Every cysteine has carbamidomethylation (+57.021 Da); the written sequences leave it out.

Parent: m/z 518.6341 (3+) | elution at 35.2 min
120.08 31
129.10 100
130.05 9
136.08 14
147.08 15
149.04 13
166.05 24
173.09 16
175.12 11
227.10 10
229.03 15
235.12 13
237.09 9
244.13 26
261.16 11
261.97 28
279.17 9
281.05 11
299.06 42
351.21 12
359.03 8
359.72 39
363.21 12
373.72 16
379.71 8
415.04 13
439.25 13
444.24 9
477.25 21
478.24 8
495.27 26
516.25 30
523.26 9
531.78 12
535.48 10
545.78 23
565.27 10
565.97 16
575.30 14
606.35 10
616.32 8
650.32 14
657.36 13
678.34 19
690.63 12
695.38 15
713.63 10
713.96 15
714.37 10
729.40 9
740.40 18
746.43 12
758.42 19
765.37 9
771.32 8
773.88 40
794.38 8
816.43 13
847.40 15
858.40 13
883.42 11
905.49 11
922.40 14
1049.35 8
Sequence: KARNYLLSLPHKN
How sure: good, 90%
Alternative assignments: none close
Molecular formula: C70H116N22O18
Calculated monoisotopic mass: 1552.8838 Da
Precursor mass error: -2.1 ppm
Bond coverage: 4 of 12
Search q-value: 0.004
Source protein: Mitogen-activated protein kinase 1 (MAPK1, P28482)
Position in protein: 259-271
Measured neutral mass: 1552.880 Da
Order taken from the database: K1-L6, S8-L9, P10-H11, K12-N13
Fragment matches: Imm-Y at 136.08, y2-NH3 at 244.13, y2 at 261.16, b6 2+ at 373.72, y4-NH3 at 478.24, y4 at 495.27, b5-NH3 at 616.32, y6 at 695.38, b6-NH3 at 729.40, b6 at 746.43

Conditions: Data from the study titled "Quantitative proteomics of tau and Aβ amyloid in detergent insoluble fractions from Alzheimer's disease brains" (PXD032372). Sample organism: Homo sapiens. Sample conditions: material: frontal cortex; clinical group: Alzheimer's disease. Proteolytic enzyme: Lys-N. The mass spectrometer used was Orbitrap Eclipse, with HCD as the fragmentation method.